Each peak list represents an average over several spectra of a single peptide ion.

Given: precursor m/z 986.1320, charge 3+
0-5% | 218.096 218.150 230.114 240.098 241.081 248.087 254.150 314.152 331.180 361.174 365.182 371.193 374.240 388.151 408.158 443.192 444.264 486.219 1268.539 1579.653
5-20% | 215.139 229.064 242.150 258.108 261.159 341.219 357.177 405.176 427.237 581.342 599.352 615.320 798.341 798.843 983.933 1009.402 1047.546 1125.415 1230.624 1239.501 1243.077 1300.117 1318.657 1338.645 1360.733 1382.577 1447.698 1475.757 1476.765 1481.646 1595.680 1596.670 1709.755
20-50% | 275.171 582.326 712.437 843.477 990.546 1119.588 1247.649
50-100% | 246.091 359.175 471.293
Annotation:
m/z 218.096: a2
m/z 218.150: y2
m/z 229.064: b2-NH3
m/z 230.114: int(QE-CO)
m/z 240.098: int(QE-H2O)
m/z 242.150: int(IQ)
m/z 246.091: b2
m/z 254.150: int(PVG)
m/z 258.108: int(QE)
m/z 275.171: y3
m/z 331.180: a3
m/z 341.219: int(NII)
m/z 357.177: int(DIQ)
m/z 359.175: b3
m/z 371.193: int(IQE)
m/z 374.240: y4
m/z 405.176: int(QEF)
m/z 408.158: int(EFM)
m/z 471.293: y5
m/z 486.219: int(DIQE)
m/z 582.326: y6-NH3
m/z 599.352: y6
m/z 615.320: y11-H2O^2
m/z 712.437: y7
m/z 798.843: b15^2
m/z 843.477: y8
m/z 983.933: b18^2
m/z 990.546: y9
m/z 1119.588: y10
m/z 1230.624: y11-NH3
m/z 1243.077: y23^2
m/z 1247.649: y11
m/z 1360.733: y12
m/z 1382.577: b13
m/z 1475.757: y13
m/z 1476.765: y13+i
m/z 1481.646: b14
m/z 1579.653: b15-NH3
m/z 1596.670: b15
m/z 1709.755: b16
Top candidate: MNIIN(deam)GGEHADN(deam)NVDIQEFMIQPVGAK
How sure: 85%
Alternative assignments: MNIIN(deam)GGEHADNN(deam)VDIQEFMIQPVGAK (15%)
Elemental formula: C126H198N34O44S2
Theoretical neutral mass: 2955.3743 Da
Cleavages seen: 16 of 26
Taxon: Escherichia coli
Order not shown by the fragments: M1-N2, N5-N13, A26-K27

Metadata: The sample originates from Escherichia coli. The method of fragmentation was HCD.